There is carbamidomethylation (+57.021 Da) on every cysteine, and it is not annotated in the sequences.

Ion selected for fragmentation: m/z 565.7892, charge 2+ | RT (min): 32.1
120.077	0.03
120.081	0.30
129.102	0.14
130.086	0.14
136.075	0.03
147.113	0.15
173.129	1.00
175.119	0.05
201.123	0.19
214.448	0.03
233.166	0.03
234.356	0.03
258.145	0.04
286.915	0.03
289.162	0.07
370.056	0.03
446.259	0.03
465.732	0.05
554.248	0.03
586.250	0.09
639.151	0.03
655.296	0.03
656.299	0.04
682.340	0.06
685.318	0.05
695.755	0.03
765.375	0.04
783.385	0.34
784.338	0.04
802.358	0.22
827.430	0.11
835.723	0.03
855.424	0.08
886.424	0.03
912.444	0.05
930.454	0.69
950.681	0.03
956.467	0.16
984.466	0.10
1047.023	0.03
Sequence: SLFTDVVAEK and a sodium ion in place of a proton (+21.982 Da), position not fixed by the fragments
Conf.: 90%
Alternative assignments: none
Protein: Alpha-2-macroglobulin (A2M, Q7SIH1)
Species: Bos taurus
Peaks accounted for: 120.081 imm(F); 129.102 y1-H2O; 130.086 y1-NH3; 147.113 y1; 173.129 a2; 201.123 b2; 258.145 y2-H2O; 446.259 y4; 465.732 y8^2; 586.250 b5; 682.340 y6; 685.318 b6; 765.375 y7-H2O; 783.385 y7; 827.430 a8; 855.424 b8; 912.444 y8-H2O; 930.454 y8; 956.467 a9; 984.466 b9

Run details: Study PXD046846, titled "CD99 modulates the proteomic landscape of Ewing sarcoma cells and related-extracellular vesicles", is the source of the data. Sample source (organism): Homo sapiens. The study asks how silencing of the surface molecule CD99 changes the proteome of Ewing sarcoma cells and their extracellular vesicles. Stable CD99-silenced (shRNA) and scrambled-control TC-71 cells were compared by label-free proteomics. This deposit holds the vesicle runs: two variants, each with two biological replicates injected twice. The peptides result from digestion with trypsin. Mass spectrometer: Q Exactive.